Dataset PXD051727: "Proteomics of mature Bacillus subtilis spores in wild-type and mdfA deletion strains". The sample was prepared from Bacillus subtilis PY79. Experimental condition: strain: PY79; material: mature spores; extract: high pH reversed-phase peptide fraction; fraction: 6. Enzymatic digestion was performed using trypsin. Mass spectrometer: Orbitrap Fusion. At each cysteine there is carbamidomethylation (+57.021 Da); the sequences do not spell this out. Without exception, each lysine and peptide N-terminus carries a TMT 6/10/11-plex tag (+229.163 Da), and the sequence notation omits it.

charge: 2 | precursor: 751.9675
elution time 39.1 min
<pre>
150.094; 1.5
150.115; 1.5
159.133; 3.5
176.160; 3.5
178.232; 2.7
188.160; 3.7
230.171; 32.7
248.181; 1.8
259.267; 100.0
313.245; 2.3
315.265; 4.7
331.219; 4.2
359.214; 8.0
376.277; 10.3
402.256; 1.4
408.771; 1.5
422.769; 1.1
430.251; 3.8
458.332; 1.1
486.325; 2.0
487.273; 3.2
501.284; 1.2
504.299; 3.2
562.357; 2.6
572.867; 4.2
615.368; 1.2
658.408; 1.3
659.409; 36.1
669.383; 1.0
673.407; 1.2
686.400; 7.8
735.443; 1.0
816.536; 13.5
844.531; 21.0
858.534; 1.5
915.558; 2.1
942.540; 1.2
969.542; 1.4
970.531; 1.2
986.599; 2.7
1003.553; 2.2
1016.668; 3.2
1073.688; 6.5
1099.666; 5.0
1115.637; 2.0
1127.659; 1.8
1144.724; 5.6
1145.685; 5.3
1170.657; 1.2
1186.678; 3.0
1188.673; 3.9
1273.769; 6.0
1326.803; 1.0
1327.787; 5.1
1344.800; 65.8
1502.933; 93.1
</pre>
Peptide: EAGKPWK, 99%
Mods: only the fixed ones | Calculated monoisotopic mass: 1501.9225 Da | Precursor mass error: -1.4 ppm | Matched intensity: 51% | Bond coverage: 6 of 6 | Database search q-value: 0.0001 | Organism: Bacillus subtilis | Measured neutral mass: 1501.920 Da | Order not fixed by the main ion series: none
Explained peaks: whole tag at 230.171 | a1 at 331.219 | b1 at 359.214 | y1 at 376.277 | a2 at 402.256 | b4^2 at 422.769 | b2 at 430.251 | int. AGK at 486.325 | b3 at 487.273 | y2 at 562.357 | y6^2 at 572.867 | y3 at 659.409 | a4 at 816.536 | b4 at 844.531 | y4 at 1016.668 | y5 at 1073.688 | a6 at 1099.666 | b6 at 1127.659 | y6 at 1144.724 | precursor at 1502.933